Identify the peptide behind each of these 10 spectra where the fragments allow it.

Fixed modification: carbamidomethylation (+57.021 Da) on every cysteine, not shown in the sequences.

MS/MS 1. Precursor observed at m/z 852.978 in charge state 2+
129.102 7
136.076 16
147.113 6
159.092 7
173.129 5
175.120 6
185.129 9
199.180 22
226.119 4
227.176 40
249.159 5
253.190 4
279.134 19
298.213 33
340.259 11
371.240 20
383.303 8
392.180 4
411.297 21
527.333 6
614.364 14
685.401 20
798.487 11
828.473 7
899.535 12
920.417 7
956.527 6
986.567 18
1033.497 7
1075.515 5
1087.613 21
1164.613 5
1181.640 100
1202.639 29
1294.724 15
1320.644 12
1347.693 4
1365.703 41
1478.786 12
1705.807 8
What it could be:
  LLIYDTSTLASGVPVR 0.75
Annotated peaks: imm. Y 136.076, y1 175.120, int. LA 185.129, a2 199.180, b2 227.176, b3 340.259, y3 371.240, int. IYD 392.180, y5 527.333, y6 614.364, y7 685.401, y8 798.487, y9 899.535, y10 986.567, y11 1087.613, y12 1202.639, y13-H2O 1347.693, y13 1365.703, y14 1478.786

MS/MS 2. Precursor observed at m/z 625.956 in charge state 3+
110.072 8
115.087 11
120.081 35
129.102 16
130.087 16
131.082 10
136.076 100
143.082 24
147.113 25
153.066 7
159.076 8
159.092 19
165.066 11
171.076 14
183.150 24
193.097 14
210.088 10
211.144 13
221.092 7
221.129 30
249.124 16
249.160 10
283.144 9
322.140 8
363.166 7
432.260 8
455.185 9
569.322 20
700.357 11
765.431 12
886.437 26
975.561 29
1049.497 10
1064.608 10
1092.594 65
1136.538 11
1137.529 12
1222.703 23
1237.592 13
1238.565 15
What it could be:
  T[Dehydrated]SGYTFTSYWMHWVK 0.50
  TS[Dehydrated]GYTFTSYWMHWVK 0.40
Annotated peaks, assuming the first: imm. H 110.072, imm. F 120.081, y1-H2O 129.102, y1-NH3 130.087, imm. Y 136.076, a2 143.082, y1 147.113, b2-H2O 153.066, imm. W 159.092, b2 171.076, int. GY-CO 193.097, b3-H2O 210.088, int. GY 221.092, int. TF-CO 221.129, int. TF 249.124, int. GYT 322.140, y3 432.260, int. WMH 455.185, y4 569.322, y5 700.357, y6 886.437, y7 1049.497, y8 1136.538, y9 1237.592

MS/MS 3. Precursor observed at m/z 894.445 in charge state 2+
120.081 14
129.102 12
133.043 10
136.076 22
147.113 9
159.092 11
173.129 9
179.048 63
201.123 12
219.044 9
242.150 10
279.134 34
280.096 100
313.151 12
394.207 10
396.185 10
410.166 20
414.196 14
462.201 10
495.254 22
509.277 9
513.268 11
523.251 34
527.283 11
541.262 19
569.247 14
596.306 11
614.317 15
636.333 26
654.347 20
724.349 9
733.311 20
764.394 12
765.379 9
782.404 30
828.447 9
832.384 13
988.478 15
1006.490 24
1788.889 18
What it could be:
  ESGPGILQPSQTLSLTC 0.90
Formula: C75H126N20O28S
Termini: one end was not made by the enzyme
Annotated peaks: imm. C(cam) 133.043, int. LS-CO 173.129, y1 179.048, int. LS 201.123, int. LQ 242.150, y2 280.096, int. QPS 313.151, b5-H2O 410.166, int. PSQT 414.196, y4-H2O 462.201, a6 513.268, b6-H2O 523.251, int. PSQTL 527.283, b6 541.262, int. PSQTLS 614.317, b7-H2O 636.333, b7 654.347, b8-H2O 764.394, b8-NH3 765.379, b8 782.404, y9-H2O 988.478, y9 1006.490

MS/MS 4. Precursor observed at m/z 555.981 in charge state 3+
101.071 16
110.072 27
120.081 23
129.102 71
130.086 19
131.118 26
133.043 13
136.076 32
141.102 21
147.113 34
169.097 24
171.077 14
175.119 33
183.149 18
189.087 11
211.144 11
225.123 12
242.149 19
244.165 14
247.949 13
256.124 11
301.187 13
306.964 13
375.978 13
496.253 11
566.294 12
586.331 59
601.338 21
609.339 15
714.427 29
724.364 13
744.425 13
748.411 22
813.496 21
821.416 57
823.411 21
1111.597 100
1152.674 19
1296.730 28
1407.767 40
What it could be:
  LQQSGPELVRPGASVK 0.90
Formula: C72H124N22O23
Termini: one end was not made by the enzyme
Annotated peaks: imm. Q 101.071, y1-H2O 129.102, y1-NH3 130.086, y1 147.113, b2-NH3 225.123, b2 242.149, b5-H2O 496.253, y7 714.427, y8 813.496, y11 1152.674, y13 1296.730, y14-NH3 1407.767

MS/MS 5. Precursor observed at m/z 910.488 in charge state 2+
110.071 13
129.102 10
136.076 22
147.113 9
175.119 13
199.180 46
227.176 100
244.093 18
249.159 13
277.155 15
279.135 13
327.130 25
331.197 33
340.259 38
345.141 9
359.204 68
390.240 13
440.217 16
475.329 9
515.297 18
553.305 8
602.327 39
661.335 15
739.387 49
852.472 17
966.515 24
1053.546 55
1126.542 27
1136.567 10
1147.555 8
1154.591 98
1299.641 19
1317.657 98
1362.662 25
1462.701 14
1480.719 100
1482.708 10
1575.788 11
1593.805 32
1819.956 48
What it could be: not identified

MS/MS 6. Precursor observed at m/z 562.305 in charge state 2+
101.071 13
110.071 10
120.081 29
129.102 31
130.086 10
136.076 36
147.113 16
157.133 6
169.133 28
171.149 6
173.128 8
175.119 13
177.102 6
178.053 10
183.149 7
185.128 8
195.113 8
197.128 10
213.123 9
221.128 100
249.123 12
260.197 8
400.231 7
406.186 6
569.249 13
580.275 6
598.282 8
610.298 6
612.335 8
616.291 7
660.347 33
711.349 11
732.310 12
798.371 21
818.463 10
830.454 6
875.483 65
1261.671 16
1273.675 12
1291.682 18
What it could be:
  TFGGGTTLEIK 0.40
Annotated peaks: imm. F 120.081, y1-H2O 129.102, y1-NH3 130.086, y1 147.113, a2 221.128, b2 249.123, y2 260.197, y8 818.463, y9 875.483

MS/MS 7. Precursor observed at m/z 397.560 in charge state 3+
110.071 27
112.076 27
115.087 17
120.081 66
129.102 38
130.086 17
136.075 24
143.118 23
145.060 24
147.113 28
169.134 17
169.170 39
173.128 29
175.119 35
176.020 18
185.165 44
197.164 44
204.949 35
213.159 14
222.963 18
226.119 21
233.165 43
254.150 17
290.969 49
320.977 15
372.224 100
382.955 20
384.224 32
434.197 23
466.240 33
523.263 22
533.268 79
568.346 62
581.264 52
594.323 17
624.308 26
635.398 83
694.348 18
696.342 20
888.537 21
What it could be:
  SGASPK[Formyl]PLIHR 0.40
Annotated peaks: imm. H 110.071, b2 145.060, y1 175.119, y5 635.398, y7 888.537

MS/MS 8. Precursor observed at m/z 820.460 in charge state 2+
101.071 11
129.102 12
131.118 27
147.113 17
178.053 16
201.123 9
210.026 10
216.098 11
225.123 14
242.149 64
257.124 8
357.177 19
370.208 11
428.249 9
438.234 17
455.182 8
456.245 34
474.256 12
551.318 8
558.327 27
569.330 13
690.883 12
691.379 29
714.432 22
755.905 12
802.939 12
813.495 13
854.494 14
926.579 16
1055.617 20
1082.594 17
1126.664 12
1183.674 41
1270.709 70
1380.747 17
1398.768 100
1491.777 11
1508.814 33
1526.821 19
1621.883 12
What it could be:
  LQQSGAELVRPGASVK 0.99
Formula: C70H122N22O23
Termini: one end was not made by the enzyme
Annotated peaks: imm. Q 101.071, y1-H2O 129.102, y1 147.113, int. QS 216.098, b2-NH3 225.123, b2 242.149, int. QQ 257.124, b3 370.208, y6 558.327, y14-H2O 2+ 690.883, y14-NH3 2+ 691.379, y7 714.432, y8 813.495, y9 926.579, y10 1055.617, b10 1082.594, y11 1126.664, y12 1183.674, y13 1270.709, y14-H2O 1380.747, y14 1398.768, y15-H2O 1508.814, y15 1526.821

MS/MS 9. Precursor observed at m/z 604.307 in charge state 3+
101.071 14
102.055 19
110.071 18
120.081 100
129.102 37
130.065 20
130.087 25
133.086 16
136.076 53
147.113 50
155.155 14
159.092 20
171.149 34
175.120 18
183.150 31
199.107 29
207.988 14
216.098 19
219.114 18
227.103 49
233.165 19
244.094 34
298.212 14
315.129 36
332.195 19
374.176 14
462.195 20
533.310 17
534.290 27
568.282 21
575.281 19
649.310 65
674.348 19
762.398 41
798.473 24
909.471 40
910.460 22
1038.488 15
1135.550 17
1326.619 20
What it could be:
  NEAFLVPEFLDTAQSK via the M+2 peak 0.99
Formula: C82H125N19O27
Annotated peaks: imm. Q 101.071, imm. E 102.055, imm. F 120.081, y1-H2O 129.102, y1-NH3 130.087, y1 147.113, int. PE-CO 199.107, a2 216.098, int. AF 219.114, int. PE 227.103, b2 244.094, b3 315.129, int. AFL 332.195, b4 462.195, y5 534.290, y10 2+ 568.282, b5 575.281, y6 649.310, b6 674.348, y7 762.398, y8 909.471, y10 1135.550

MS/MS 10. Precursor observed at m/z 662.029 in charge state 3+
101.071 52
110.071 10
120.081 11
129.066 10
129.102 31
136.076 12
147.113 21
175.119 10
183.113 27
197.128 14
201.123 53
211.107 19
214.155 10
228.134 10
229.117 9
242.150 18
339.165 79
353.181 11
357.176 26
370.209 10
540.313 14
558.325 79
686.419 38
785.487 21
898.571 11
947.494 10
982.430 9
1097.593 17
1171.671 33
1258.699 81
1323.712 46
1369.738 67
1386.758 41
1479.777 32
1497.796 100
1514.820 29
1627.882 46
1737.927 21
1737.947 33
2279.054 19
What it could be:
  EVQLQQSGSELVKPGASVK 0.75
Annotated peaks: imm. Q 101.071, int. GA 129.066, y1-H2O 129.102, y1 147.113, a2 201.123, b2-H2O 211.107, int. QL-CO 214.155, int. VQ 228.134, b2 229.117, int. QL 242.150, b3-H2O 339.165, b3 357.176, int. QLQ 370.209, y6-H2O 540.313, y6 558.325, y7 686.419, y8 785.487, y9 898.571, y12 1171.671, y13 1258.699, y14-NH3 1369.738, y14 1386.758, y15-NH3 1497.796, y15 1514.820, y17-H2O 1737.947

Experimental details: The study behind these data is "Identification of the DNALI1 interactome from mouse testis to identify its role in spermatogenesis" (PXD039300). Origin (species): Mus musculus. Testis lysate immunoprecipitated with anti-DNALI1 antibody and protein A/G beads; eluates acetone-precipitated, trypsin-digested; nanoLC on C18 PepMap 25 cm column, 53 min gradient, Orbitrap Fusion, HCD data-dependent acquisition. Enzymatic digestion was performed using trypsin. Fragment peaks have been charge-reduced to 1+ wherever their charge could be determined.